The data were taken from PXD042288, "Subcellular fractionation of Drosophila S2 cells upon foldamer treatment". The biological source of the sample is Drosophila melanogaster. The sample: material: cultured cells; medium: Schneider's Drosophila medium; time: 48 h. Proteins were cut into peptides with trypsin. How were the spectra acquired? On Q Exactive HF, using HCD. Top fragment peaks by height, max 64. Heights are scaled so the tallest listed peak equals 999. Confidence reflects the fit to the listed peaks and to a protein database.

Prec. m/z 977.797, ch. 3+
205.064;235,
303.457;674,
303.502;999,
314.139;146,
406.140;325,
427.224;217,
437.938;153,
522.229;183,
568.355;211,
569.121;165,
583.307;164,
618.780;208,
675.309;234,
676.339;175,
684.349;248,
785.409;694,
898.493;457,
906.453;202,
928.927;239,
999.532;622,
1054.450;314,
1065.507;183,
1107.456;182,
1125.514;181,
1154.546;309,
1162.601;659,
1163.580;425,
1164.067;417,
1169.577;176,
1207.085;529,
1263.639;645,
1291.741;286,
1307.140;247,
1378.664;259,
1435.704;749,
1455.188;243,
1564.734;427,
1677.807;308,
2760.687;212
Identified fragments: 583.307 -> y5, 684.349 -> y6 +T, 785.409 -> y7 +T, 898.493 -> y8 +L, 999.532 -> y9 +T, 1162.601 -> y10 +Y, 1263.639 -> y11 +T, 1378.664 -> y12 +D, 1435.704 -> y13 +G, 1564.734 -> y14 +E, 1677.807 -> y15 +L, 1163.580 -> y21(2+), 1207.085 -> y22(2+) +S, 1307.140 -> y24(2+) +SL, 205.064 -> b2 +M[+15.9949]G, 406.140 -> b4 +NS, 1054.450 -> b10, 1154.546 -> y21-H2O(2+)
Candidates, best first: {"M[+15.9949]GNSLSPTVEVTLEGDTYTLTTTSTFK plus a sodium ion in place of a proton (+21.982 Da), site not determined": "very likely"}
From protein: Fatty acid-binding protein, muscle (fabp, Q8INK3) | Protein positions: 32-58 | Protein's organism: Drosophila melanogaster